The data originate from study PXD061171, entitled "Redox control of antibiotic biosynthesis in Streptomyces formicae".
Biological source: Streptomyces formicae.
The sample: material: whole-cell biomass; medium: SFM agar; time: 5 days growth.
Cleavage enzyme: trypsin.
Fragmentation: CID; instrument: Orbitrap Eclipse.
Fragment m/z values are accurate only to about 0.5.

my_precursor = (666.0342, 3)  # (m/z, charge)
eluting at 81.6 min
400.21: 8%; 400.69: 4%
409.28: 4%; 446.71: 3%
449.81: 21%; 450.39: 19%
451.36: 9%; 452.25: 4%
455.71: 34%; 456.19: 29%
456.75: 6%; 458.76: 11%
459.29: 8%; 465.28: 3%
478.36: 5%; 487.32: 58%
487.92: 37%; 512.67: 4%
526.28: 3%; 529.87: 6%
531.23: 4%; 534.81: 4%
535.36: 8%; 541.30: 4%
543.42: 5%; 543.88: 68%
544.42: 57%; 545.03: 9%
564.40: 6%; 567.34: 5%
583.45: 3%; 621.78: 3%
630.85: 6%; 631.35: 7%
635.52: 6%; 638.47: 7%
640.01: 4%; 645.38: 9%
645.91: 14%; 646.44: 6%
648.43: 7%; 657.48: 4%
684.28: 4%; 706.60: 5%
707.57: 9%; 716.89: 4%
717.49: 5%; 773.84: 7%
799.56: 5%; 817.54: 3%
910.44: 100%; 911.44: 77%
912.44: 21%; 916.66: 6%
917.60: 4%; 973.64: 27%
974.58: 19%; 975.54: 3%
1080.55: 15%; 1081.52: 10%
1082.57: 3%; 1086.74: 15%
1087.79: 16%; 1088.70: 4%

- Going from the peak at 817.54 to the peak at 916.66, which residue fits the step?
  The gap amounts to 99.12; the matching residue is valine (V) at residue mass 99.07.

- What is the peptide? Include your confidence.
  * (tmtpro)-ILQGTVGIPETGGMYR (confidence 99%)

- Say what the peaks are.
  - 455.71: y8^2
- 487.32: b7^2
- 526.28: y4
- 543.88: b8^2
- 684.28: y6
- 707.57: b11^2
- 799.56: b5-H2O
- 817.54: b5
- 910.44: y8
- 916.66: b6
- 917.60: b6 13C
- 973.64: b7
- 974.58: b7 13C
- 1080.55: y10
- 1081.52: y10 13C
- 1086.74: b8